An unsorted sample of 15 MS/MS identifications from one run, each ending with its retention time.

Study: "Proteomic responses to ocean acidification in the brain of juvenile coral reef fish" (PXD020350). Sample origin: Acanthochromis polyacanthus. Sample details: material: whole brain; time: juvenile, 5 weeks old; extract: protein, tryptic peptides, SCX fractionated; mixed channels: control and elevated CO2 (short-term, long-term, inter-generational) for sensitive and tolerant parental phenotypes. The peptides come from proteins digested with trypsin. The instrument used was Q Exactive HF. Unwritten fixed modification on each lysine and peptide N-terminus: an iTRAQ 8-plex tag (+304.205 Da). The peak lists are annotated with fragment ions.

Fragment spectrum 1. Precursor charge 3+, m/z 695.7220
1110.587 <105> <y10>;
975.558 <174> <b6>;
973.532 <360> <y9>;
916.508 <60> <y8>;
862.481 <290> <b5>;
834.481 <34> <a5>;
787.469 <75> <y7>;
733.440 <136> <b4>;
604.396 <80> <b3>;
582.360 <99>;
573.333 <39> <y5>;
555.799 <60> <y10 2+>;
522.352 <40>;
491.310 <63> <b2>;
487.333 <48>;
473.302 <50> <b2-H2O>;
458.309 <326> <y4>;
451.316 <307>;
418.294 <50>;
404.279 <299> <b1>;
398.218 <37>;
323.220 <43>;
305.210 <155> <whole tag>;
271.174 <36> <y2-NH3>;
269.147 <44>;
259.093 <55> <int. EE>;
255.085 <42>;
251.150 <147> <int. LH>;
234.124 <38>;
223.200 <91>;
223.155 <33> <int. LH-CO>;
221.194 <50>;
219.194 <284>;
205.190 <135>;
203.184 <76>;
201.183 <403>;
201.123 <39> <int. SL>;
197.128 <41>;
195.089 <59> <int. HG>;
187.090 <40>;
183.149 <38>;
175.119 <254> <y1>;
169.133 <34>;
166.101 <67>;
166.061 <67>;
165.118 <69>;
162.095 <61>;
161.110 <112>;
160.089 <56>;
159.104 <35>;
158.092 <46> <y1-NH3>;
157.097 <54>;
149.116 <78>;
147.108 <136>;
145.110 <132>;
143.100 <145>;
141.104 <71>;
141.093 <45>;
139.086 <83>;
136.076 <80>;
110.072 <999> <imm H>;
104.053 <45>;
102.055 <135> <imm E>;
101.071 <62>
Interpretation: VSLEELHGETLDLGLR, probability 99%
RT: 30.9 min

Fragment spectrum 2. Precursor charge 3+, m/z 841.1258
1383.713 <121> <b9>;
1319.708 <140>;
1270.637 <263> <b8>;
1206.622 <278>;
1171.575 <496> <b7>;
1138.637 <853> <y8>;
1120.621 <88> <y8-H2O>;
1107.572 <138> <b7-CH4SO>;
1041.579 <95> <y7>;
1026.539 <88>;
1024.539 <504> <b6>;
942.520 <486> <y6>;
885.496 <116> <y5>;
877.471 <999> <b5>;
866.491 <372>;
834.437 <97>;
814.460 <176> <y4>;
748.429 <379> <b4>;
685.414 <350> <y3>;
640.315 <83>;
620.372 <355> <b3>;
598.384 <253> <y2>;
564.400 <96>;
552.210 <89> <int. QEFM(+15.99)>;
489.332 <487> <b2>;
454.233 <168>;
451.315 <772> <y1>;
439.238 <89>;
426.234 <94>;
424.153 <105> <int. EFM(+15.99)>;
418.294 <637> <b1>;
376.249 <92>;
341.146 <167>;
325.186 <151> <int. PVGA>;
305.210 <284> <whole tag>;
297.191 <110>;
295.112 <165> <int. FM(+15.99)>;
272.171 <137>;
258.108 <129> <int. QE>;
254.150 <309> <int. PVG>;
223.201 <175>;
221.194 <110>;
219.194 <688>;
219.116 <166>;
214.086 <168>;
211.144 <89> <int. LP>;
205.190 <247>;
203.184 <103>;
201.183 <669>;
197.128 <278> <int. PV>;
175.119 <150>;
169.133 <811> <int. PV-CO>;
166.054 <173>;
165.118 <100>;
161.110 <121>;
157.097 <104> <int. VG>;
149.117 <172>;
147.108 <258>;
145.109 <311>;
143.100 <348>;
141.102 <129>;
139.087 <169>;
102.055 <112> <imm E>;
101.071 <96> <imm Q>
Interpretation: LAMQEFM(+15.99)VLPVGAESFK, probability 99%
RT: 38.0 min

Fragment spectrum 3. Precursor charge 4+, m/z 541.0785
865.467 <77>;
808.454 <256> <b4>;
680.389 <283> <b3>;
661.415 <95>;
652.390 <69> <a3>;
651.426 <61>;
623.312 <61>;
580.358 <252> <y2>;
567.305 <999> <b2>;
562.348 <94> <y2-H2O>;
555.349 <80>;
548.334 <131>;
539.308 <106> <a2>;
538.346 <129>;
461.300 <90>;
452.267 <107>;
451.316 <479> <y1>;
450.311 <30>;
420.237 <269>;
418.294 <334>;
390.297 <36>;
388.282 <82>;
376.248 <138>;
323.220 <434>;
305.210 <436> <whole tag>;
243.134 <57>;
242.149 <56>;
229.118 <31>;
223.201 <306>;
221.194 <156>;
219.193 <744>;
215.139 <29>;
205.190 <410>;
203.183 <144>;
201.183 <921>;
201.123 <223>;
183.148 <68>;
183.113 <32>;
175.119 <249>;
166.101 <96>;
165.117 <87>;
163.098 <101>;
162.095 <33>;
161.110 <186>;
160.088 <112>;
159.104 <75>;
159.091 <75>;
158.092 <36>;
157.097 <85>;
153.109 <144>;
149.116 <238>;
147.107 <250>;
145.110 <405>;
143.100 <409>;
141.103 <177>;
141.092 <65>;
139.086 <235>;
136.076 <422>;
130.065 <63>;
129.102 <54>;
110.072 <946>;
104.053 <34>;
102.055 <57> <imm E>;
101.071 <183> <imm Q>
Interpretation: FDLQLKDLEK, probability 98%
RT: 27.4 min

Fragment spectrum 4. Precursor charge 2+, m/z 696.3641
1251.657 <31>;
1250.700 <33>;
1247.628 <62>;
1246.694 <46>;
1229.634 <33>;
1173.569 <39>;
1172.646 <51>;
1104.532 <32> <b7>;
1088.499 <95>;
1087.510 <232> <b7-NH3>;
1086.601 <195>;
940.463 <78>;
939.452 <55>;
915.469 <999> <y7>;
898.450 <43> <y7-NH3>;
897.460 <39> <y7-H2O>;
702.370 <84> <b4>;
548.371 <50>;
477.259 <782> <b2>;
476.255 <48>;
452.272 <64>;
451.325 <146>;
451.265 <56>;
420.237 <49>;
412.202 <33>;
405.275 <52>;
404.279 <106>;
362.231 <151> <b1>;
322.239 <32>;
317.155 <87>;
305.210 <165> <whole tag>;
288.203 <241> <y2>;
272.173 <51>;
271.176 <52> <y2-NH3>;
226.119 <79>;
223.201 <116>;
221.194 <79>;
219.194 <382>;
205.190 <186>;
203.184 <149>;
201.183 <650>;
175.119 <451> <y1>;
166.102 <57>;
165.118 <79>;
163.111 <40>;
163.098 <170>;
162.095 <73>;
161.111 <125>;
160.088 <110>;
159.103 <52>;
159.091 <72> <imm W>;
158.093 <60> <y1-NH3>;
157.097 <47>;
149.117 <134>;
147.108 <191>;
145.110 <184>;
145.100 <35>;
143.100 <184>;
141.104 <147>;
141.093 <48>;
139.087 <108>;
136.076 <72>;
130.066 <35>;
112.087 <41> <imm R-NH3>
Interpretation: GDPQWSELR, probability 99%
RT: 20.1 min

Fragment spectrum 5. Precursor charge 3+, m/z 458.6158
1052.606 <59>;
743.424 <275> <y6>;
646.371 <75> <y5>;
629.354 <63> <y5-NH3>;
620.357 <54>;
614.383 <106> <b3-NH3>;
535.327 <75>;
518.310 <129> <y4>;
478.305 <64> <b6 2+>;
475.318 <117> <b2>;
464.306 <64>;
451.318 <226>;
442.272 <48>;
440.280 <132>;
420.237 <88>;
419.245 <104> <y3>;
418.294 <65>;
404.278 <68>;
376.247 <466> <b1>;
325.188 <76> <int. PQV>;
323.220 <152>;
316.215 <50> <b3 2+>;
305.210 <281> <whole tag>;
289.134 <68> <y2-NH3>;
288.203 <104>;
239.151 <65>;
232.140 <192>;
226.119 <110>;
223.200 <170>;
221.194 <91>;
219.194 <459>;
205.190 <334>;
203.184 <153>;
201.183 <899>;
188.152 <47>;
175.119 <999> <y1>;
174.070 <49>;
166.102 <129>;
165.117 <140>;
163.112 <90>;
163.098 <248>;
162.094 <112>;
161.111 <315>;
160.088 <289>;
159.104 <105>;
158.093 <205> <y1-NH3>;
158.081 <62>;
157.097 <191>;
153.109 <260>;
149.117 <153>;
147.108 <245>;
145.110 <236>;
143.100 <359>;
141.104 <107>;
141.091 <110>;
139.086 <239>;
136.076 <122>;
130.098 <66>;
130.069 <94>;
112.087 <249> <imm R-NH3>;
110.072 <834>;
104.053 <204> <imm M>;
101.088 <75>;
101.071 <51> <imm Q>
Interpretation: AVRPQVLMR, probability 99%
RT: 15.2 min

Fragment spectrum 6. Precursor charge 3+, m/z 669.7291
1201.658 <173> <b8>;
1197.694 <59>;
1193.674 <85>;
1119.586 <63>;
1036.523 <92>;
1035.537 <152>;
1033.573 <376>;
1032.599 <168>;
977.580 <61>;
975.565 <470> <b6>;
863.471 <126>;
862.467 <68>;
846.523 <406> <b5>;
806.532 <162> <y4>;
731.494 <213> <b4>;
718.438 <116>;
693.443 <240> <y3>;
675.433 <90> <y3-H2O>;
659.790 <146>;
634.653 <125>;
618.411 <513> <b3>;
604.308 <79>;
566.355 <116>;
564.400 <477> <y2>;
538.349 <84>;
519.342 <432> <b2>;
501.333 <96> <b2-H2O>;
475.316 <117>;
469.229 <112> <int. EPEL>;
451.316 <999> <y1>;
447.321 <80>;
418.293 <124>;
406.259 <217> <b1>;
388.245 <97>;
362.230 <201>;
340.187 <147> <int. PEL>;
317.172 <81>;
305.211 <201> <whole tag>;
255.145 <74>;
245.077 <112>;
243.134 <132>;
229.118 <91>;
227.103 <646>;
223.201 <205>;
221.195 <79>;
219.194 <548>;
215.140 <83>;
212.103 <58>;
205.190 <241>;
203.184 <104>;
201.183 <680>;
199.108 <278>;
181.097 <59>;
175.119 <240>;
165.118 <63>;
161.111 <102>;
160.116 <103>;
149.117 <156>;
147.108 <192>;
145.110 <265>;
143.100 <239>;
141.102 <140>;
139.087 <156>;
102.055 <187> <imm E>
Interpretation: TIVLDEPELEIK, probability 99%
RT: 31.4 min

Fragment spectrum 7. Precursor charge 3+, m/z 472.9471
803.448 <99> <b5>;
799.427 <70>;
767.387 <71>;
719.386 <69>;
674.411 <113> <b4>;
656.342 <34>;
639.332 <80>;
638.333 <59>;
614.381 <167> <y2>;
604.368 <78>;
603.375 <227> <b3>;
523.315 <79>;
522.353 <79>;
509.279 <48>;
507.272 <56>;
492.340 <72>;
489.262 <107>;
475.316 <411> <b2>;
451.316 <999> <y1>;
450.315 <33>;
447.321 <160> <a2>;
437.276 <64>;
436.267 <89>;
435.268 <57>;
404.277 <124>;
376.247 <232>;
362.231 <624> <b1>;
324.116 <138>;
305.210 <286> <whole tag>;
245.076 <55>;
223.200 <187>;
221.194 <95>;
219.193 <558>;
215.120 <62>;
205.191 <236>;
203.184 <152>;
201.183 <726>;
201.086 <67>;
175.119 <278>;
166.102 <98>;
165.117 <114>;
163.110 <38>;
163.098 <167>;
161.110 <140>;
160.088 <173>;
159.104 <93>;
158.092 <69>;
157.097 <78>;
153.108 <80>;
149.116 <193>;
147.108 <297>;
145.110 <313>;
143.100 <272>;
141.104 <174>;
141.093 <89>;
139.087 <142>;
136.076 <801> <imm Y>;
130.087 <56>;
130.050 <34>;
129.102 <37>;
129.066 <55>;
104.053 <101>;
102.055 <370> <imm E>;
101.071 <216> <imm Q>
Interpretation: GLQAEYK, probability 99%
RT: 15.7 min

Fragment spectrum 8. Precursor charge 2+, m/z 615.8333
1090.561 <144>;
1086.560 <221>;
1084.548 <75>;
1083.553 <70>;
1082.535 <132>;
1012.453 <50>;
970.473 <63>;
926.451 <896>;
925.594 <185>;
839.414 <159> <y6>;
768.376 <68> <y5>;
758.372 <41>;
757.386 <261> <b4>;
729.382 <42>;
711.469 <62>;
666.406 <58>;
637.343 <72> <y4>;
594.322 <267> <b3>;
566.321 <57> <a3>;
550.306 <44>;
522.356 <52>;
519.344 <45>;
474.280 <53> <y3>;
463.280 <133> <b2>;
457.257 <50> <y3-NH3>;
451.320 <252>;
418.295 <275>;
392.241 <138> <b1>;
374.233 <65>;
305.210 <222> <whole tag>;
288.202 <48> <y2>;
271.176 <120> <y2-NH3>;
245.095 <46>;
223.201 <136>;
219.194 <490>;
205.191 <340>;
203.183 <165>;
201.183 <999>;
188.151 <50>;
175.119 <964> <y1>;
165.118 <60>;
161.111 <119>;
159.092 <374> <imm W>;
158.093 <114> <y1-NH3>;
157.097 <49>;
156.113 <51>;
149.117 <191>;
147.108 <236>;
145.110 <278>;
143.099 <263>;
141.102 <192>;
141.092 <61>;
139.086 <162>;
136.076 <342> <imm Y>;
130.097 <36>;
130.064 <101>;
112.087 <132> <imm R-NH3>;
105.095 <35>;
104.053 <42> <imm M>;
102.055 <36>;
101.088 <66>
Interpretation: SAMYWLR, probability 99%
RT: 26.3 min

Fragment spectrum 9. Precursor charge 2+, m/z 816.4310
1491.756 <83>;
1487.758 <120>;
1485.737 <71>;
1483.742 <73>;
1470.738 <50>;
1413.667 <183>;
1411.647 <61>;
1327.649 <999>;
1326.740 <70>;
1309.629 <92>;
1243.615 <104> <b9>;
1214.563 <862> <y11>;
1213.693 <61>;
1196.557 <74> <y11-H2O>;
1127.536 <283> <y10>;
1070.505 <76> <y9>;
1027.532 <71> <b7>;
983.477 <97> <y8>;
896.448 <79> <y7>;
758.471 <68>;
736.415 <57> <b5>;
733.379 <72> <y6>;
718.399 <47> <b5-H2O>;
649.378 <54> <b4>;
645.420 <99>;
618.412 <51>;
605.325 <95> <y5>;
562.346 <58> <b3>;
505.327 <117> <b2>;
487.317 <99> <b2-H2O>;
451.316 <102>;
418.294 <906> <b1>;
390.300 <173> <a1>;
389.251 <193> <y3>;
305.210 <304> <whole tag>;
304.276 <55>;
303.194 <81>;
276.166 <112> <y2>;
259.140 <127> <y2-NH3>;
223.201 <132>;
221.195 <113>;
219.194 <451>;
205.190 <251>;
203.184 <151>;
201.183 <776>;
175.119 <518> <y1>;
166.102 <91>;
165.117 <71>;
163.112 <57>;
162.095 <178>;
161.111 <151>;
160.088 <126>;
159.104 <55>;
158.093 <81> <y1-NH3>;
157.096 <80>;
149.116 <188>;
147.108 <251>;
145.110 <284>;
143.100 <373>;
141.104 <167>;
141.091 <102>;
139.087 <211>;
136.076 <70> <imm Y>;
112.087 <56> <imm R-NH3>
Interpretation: LSGSSYQSEITR, probability 99%
RT: 18.8 min

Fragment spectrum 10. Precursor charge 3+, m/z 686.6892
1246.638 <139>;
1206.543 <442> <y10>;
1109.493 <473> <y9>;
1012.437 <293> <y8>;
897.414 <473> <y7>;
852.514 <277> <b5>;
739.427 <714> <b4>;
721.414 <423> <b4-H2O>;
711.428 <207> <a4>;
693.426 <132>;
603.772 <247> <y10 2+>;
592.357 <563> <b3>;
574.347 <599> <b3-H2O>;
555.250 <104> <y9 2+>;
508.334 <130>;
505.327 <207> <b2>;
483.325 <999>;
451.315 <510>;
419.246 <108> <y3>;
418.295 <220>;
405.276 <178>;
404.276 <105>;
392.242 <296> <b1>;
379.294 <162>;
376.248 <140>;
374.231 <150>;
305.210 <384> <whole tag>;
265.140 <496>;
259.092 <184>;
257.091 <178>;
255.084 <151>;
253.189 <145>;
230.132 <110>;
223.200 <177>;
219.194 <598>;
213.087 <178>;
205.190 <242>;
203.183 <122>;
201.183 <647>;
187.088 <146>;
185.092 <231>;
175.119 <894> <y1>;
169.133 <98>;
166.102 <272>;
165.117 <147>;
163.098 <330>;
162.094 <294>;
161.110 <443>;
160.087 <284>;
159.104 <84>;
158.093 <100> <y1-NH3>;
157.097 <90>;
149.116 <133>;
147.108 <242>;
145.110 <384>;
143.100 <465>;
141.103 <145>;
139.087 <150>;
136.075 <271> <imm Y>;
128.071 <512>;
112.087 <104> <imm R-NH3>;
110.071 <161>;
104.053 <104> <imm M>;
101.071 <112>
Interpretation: SISFIPPDGEYELMR, probability 99%
RT: 34.6 min

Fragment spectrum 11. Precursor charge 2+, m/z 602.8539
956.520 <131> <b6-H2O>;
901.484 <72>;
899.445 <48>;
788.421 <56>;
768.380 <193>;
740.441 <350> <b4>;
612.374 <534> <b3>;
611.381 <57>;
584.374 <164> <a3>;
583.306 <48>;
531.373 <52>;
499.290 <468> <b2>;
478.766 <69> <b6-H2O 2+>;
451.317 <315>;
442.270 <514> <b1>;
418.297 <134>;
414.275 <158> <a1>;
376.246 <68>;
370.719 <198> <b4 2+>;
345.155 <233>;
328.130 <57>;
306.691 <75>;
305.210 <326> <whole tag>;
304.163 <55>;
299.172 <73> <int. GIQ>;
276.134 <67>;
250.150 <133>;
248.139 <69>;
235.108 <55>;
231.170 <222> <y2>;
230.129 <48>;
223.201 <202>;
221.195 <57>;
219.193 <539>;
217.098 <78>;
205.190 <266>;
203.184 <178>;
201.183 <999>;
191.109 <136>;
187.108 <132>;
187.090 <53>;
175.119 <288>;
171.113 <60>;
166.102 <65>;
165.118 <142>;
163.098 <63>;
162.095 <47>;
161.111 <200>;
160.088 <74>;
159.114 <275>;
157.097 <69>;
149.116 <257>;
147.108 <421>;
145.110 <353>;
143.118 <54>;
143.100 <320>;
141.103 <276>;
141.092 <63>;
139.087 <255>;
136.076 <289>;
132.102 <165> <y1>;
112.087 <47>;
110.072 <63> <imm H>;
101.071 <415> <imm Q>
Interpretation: HGIQFSVI, probability 99%
RT: 25.9 min

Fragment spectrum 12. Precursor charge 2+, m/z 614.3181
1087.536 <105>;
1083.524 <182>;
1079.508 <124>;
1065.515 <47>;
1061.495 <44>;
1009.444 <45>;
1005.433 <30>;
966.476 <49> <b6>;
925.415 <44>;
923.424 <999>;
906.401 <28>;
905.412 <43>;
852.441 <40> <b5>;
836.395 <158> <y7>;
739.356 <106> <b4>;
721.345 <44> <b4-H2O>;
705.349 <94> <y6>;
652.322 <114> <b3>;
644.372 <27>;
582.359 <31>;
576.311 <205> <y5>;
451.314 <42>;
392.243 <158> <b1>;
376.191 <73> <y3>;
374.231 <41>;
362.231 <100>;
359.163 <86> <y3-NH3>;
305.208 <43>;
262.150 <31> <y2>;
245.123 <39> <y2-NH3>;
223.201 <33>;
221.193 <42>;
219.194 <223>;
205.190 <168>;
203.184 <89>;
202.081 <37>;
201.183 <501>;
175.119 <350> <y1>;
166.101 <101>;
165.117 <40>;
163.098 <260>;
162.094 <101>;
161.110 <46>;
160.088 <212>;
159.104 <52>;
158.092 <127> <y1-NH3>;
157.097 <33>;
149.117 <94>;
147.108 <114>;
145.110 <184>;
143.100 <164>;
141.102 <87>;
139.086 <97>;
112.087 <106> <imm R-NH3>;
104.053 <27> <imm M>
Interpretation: SMESINSR, probability 99%
RT: 11.8 min

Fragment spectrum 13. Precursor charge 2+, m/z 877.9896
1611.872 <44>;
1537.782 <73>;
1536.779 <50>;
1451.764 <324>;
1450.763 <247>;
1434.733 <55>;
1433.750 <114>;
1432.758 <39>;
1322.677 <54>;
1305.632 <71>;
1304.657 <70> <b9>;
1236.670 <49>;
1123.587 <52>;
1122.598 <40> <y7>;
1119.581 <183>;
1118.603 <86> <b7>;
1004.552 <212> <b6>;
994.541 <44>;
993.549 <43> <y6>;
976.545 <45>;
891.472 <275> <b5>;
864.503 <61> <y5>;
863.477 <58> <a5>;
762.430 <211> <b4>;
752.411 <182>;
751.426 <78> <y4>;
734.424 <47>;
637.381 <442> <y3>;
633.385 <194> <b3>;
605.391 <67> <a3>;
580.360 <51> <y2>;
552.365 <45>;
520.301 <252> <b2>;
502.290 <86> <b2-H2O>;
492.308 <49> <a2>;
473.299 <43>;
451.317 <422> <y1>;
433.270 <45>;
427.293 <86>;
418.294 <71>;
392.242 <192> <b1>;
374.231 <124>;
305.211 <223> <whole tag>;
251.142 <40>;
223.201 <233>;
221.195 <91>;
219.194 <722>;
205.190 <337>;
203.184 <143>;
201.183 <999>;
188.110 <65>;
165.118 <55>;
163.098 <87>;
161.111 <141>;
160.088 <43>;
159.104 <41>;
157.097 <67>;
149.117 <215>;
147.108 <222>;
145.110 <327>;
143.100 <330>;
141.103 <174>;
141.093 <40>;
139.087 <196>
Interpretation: SQLEELNGEK, probability 99%
RT: 18.7 min

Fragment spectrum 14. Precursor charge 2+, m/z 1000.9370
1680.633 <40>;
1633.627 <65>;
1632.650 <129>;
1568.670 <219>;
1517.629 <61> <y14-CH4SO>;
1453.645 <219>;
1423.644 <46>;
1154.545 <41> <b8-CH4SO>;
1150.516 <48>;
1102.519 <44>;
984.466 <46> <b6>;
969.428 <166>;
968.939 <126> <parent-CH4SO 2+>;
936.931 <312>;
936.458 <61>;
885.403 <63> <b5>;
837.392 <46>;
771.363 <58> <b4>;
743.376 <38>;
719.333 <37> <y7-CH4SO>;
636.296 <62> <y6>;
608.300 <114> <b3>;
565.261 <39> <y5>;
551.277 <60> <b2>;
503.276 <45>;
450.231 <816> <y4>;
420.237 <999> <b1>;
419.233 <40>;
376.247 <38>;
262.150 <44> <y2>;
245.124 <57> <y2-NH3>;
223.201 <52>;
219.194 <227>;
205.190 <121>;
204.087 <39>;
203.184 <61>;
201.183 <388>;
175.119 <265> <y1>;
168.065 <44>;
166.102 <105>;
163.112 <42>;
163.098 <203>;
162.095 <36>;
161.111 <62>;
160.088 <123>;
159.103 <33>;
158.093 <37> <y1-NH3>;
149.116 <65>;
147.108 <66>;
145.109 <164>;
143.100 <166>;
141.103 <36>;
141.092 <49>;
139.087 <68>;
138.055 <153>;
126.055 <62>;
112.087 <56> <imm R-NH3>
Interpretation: DMGYNVSM(+15.99)M(+15.99)ADSTSR, probability 99%
RT: 17.3 min

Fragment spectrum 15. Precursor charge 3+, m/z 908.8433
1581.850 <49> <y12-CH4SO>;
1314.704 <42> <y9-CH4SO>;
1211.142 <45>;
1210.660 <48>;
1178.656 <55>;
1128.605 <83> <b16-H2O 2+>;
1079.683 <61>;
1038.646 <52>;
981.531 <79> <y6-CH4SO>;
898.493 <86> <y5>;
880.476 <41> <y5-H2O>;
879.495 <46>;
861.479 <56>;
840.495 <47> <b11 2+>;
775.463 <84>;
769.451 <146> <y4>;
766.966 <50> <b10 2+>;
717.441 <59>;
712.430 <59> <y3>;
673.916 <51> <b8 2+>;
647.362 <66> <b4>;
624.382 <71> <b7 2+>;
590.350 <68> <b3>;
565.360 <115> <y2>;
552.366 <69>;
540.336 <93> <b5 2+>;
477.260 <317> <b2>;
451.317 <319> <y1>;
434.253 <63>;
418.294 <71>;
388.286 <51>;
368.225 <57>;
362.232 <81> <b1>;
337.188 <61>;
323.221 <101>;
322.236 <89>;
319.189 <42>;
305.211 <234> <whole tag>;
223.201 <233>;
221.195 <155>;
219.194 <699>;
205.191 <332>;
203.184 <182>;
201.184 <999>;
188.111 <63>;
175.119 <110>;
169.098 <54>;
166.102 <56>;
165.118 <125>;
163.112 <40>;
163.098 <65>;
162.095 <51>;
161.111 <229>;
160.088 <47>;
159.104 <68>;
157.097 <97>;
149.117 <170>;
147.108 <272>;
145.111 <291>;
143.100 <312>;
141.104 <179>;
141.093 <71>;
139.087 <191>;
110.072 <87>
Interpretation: GDLGKPAVSVFM(+15.99)EGFNK, probability 99%
RT: 27.7 min